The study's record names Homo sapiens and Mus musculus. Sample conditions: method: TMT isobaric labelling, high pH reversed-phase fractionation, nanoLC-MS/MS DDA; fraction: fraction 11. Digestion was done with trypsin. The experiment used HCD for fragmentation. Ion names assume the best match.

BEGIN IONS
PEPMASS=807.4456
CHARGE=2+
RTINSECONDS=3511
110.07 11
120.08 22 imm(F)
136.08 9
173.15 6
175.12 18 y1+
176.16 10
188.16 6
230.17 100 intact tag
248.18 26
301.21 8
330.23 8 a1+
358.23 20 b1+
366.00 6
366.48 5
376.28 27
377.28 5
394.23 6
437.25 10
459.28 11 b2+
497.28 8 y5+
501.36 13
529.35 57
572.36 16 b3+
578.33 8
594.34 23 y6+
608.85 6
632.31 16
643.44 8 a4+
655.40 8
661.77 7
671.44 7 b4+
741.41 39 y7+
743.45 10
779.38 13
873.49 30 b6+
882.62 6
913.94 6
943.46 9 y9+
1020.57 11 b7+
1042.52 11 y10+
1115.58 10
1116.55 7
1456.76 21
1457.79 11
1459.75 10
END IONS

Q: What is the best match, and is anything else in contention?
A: (tmt)-QTLVSDFPPPAGR (99%)

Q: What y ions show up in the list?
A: y1, y5, y6, y7, y9 and y10.

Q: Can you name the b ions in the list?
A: b1, b2, b3, b4, b6 and b7.

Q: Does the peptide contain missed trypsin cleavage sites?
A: Zero missed sites.

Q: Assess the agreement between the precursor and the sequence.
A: Error in ppm: -0.6 (calculated m/z 807.4461).